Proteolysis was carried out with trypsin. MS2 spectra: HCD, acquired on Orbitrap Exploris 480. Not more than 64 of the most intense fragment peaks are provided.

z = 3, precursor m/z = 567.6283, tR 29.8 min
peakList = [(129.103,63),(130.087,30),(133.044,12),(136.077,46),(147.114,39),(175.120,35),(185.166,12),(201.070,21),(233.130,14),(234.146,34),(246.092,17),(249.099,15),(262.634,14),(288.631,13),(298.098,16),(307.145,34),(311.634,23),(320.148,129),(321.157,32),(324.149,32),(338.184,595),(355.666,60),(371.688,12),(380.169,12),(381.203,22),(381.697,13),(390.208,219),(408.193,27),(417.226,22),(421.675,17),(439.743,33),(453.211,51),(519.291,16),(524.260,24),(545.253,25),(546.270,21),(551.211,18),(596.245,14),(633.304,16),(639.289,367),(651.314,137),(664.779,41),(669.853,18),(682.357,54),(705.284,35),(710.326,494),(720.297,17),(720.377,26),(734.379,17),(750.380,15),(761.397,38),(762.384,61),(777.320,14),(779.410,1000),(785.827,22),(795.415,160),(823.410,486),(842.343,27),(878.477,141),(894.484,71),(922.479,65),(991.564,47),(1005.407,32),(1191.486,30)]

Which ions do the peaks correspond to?
147.11	y1
234.15	y2
519.29	y4
682.36	y5
779.41	y6
390.21	y6^2
878.48	y7
439.74	y7^2
991.56	y8
524.26	b5
262.63	b5^2
639.29	b6
320.15	b6^2
710.33	b7
355.67	b7^2
823.41	b8
922.48	b9
669.85	b12^2
734.38	b13^2
129.10	y1-H2O
130.09	y1-NH3
761.40	y6-H2O
762.38	y6-NH3
381.20	y6-H2O^2
381.70	y6-NH3^2
311.63	b6-NH3^2
795.42	a8
894.48	a9
417.23	int. PYR
546.27	int. PYRE
633.30	int. PYRES
136.08	Y immonium

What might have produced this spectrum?
[-17.0265]-QRAGQDALVPYRESK
Est. probability: 99%
Competing matches: n/a

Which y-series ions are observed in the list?
y1, y2, y4, y5, y6, y7 and y8.

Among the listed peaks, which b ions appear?
b5, b6, b7, b8, b9, b12 and b13.

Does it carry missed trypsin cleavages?
The missed-cleavage count is 2, with no cut after R2 and R12.

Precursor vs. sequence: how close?
The calculated m/z is 567.6287, so the error is -0.7 ppm.